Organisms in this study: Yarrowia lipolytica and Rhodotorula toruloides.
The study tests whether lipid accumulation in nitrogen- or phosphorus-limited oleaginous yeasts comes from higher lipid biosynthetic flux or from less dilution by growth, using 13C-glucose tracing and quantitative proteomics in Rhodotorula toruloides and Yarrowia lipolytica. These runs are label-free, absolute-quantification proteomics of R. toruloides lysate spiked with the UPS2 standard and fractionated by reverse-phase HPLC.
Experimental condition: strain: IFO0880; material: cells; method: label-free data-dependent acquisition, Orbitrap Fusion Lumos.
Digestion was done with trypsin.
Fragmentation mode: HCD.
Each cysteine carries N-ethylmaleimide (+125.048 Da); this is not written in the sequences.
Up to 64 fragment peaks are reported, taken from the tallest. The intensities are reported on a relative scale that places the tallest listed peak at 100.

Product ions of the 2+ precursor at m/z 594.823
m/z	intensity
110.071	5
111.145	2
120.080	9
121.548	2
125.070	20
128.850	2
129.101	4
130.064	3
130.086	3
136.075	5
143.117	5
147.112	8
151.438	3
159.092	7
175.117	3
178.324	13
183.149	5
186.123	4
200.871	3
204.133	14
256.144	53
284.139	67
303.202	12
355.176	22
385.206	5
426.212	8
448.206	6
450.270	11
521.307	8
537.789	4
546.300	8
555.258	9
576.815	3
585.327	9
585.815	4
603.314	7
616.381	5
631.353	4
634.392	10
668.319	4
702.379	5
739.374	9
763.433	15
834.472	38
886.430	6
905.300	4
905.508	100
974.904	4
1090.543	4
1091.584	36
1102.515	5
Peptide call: PWAAEIAFVGK 0.99
Mods: none; Chemical formula: C58H85N13O14; Intensity explained: 78%; Bonds covered: 10 of 10; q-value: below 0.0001; Order not fixed by the main ion series: none
Fragment annotation:
120.080: F immonium
129.101: y1-18
130.086: y1-17
147.112: y1
159.092: W immonium
186.123: y2-18
204.133: y2
256.144: a2
284.139: b2
303.202: y3
355.176: b3
385.206: int. AAEI
426.212: b4
450.270: y4
521.307: y5
537.789: y10-17^2
546.300: y10^2
555.258: b5
585.815: precursor-18^2
634.392: y6
739.374: b7
763.433: y7
834.472: y8
905.508: y9
1091.584: y10